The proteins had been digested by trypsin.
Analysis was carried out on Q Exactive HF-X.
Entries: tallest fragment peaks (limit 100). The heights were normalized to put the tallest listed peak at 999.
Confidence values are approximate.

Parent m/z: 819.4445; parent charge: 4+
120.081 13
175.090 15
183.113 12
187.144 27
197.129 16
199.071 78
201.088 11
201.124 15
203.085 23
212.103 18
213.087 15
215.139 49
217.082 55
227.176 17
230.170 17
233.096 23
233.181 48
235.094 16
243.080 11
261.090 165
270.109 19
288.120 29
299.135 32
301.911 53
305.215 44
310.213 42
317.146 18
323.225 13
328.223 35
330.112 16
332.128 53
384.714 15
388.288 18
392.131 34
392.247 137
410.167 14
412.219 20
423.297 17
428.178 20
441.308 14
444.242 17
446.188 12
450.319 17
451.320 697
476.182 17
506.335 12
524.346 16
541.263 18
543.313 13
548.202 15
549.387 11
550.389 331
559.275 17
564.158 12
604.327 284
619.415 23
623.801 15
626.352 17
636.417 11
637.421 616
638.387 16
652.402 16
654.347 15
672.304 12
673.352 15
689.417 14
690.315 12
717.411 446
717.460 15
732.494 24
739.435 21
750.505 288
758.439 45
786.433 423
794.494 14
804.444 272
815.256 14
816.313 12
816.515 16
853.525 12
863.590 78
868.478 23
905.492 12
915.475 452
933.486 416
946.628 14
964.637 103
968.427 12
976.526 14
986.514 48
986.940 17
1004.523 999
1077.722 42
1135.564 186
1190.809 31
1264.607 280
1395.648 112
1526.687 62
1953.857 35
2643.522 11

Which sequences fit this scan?
(tmtpro)-SPDLSEAMEMMESQTLLLTLLSVK(tmtpro)
How sure: very high, 99%

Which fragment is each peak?
175.090 -> internal AM-CO | 183.113 -> internal LS-H2O | 187.144 -> internal TL-CO | 197.129 -> internal TL-H2O | 199.071 -> internal SE-H2O | 201.088 -> internal EA | 201.124 -> internal LS | 203.085 -> internal AM | 213.087 -> internal PD | 215.139 -> internal TL | 217.082 -> internal SE | 227.176 -> internal LL | 233.096 -> internal ME-CO | 243.080 -> internal ME-H2O | 261.090 -> internal ME | 270.109 -> internal SEA-H2O | 288.120 -> internal SEA | 299.135 -> internal SQT-H2O | 305.215 -> cleaved tag | 310.213 -> y3-H2O^2 | 317.146 -> internal SQT | 328.223 -> internal TLL | 332.128 -> internal EAM | 392.131 -> internal MEM | 392.247 -> b1 | 423.297 -> y5-H2O^2 | 441.308 -> internal TLLL | 446.188 -> internal ESQT | 451.320 -> y1 | 476.182 -> internal MESQ | 550.389 -> y2 | 604.327 -> b3 | 619.415 -> y3-H2O | 637.421 -> y3 | 689.417 -> a4 | 717.411 -> b4 | 732.494 -> y4-H2O | 750.505 -> y4 | 786.433 -> b5-H2O | 804.444 -> b5 | 863.590 -> y5 | 905.492 -> a6 | 915.475 -> b6-H2O | 933.486 -> b6 | 946.628 -> y6-H2O | 964.637 -> y6 | 976.526 -> a7 | 986.514 -> b7-H2O | 1004.523 -> b7 | 1077.722 -> y7 | 1135.564 -> b8 | 1190.809 -> y8 | 1264.607 -> b9 | 1395.648 -> b10 | 1526.687 -> b11 | 1953.857 -> b15-H2O

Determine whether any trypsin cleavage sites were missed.
None.

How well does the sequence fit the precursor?
The calculated m/z equals 819.4425; accordingly, the error equals +2.5 ppm.